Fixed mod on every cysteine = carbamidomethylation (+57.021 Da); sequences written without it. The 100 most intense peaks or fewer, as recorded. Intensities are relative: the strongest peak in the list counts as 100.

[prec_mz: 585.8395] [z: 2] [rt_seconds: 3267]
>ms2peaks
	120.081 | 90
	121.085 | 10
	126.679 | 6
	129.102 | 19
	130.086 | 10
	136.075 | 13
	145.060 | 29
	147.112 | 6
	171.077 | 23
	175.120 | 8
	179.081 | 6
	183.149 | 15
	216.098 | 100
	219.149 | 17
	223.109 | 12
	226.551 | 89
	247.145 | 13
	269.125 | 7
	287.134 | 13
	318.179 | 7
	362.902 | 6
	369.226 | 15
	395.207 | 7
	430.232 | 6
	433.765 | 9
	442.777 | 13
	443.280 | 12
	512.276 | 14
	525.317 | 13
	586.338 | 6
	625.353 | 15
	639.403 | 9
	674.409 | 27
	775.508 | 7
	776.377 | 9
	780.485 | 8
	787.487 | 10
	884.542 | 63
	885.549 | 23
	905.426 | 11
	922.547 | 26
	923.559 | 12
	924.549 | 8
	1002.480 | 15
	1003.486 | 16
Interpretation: SGAAPLTAELIK
Confidence in the match: secure
Modifications: none; Formula: C52H91N13O17; Calculated mass: 1169.6656 Da; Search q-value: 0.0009; Neutral mass: 1169.664 Da
Identified fragments: 129.102 = y(1)-H2O, 130.086 = y(1)-NH3, 145.060 = b(2), 147.112 = y(1), 216.098 = b(3), 269.125 = b(4)-H2O, 287.134 = b(4), 433.765 = y(8)-H2O^2+, 442.777 = y(8)^2+, 443.280 = y(8)^2+ isotope, 625.353 = internal PLTAEL, 674.409 = y(6), 787.487 = y(7), 884.542 = y(8), 885.549 = y(8) isotope

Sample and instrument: The sample material stems from Fomitopsis pinicola. Digestion was done with trypsin. Recorded on Orbitrap Exploris 480.